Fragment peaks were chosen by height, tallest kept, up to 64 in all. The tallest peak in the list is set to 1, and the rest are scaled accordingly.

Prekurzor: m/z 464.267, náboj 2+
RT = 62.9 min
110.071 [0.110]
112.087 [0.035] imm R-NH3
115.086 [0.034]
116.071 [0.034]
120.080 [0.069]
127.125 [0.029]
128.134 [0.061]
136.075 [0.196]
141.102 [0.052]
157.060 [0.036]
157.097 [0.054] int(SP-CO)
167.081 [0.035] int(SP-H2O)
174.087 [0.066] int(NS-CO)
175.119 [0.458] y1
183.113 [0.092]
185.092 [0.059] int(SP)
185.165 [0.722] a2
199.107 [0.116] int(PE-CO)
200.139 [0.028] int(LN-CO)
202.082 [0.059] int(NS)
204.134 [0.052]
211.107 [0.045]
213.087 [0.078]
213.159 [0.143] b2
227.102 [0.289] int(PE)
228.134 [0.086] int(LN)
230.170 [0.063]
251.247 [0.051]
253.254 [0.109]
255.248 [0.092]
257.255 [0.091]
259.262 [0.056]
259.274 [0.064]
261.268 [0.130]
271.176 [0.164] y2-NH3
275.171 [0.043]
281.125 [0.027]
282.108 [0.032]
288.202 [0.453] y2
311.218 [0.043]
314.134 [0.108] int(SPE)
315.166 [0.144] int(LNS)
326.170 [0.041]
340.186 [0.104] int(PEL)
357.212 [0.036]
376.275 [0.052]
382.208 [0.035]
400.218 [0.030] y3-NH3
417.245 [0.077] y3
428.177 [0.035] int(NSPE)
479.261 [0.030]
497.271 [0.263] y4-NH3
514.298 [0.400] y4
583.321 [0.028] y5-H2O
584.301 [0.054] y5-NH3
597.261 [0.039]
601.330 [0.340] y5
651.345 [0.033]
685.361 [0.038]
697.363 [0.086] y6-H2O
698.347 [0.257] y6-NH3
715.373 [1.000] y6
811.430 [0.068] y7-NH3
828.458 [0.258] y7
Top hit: VLNSPELR - 0.99
PTMs: none; Formula: C40H70N12O13; Calculated monoisotopic mass: 926.5185 Da; Bond coverage: 7 of 7; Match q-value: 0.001; Precursor neutral mass: 926.519 Da; Order not fixed by the main ion series: none

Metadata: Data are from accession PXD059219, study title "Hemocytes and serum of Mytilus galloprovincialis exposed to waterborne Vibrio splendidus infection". This one is from Mytilus galloprovincialis. Sample conditions: run type: fraction series; material: hemocytes; tmt mix: 5 control and 5 Vibrio splendidus infected pools; fraction: high pH fraction 1. Enzyme: trypsin. Spectra from LTQ Orbitrap Elite.